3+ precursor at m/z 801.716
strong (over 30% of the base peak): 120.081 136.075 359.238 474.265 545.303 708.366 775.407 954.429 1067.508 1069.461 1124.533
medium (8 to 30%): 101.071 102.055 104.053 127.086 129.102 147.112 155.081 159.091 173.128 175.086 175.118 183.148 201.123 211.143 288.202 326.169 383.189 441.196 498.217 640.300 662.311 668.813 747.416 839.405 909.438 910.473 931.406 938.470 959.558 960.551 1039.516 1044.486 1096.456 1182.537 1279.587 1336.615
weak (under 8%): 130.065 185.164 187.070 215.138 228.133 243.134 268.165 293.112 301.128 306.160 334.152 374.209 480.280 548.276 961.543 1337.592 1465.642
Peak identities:
102.055: imm. E
104.053: imm. M
127.086: internal GP-CO
136.075: imm. Y
155.081: internal GP
175.118: y1
183.148: internal PL-CO
187.070: internal EG
211.143: internal PL
228.133: internal NL
268.165: internal GPL
288.202: y2
293.112: internal YE
326.169: internal PLD
359.238: y3
383.189: internal GPLD
441.196: internal PLDD
474.265: y4
545.303: y5
548.276: b4
640.300: y11^2+
668.813: y12^2+
708.366: y6
747.416: a6
775.407: b6
839.405: y7
910.473: a7
938.470: b7
954.429: y8
1039.516: a8
1067.508: b8
1069.461: y9
1124.533: b9
1182.537: y10
1279.587: y11
1336.615: y12
1465.642: y13
Hits:
#1 YRVENLYEGPLDDMYAN[+0.9840]AIR - high
Chemical formula: C106H159N27O35S
Calculated mass: 2402.1213 Da
Bond coverage: 15 of 19
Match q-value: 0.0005
Protein match: Tr-type G domain-containing protein (AXG93_1040s1360, A0A176VGF7)
Position in protein: 349-368
Taxon: Marchantia polymorpha
Stretches of unproven order: Y1-E4, N5-L6

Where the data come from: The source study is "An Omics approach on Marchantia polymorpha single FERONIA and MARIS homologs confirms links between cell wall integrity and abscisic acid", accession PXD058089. The sample originates from Marchantia polymorpha. Experimental condition: run type: fraction series; material: thallus with rhizoids; pooled conditions: Tak-1, Tak-2, Mpfer-1, Mpmri-1; extract: strong cation exchange fractionation; fraction: SCX fraction 8. Enzyme used for proteolysis: trypsin. Note that the data were acquired on Q Exactive Plus with HCD fragmentation.